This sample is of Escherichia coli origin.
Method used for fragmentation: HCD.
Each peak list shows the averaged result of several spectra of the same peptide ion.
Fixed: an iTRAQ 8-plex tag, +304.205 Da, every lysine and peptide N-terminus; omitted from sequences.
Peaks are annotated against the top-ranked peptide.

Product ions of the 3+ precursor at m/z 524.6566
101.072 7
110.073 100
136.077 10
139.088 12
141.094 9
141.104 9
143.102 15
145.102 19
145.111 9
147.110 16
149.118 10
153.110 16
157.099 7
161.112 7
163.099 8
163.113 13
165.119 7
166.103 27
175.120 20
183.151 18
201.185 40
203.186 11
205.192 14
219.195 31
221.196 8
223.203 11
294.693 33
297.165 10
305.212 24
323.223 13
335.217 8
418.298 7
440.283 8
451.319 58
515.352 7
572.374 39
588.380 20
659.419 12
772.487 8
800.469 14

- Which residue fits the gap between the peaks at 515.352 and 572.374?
  The separation is 57.022, consistent with glycine (G) at residue mass 57.021.

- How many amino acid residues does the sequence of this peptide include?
  9 residues in total.

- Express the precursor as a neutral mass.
  1570.948 Da, calculated as (m/z − 1.00728) × 3.

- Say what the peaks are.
  451.32 -> y1+ +K, 588.38 -> y2+ +H, 294.69 -> y2++, 659.42 -> y3+ +A, 515.35 -> b2+ +PL, 572.37 -> b3+ +G, 800.47 -> b5+ +PM, 110.07 -> imm(H), 305.21 -> tag ion

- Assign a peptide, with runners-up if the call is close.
  PLGPMLAHK 99%

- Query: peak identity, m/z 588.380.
  m/z: 588.380 | Ion: y2+ | Description: the last 2 residues (HK), charge 1+

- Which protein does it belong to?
  Purine nucleoside phosphoramidase (hinT, P0ACE7), residues 109 to 117.

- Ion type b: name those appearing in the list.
  b2, b3 and b5.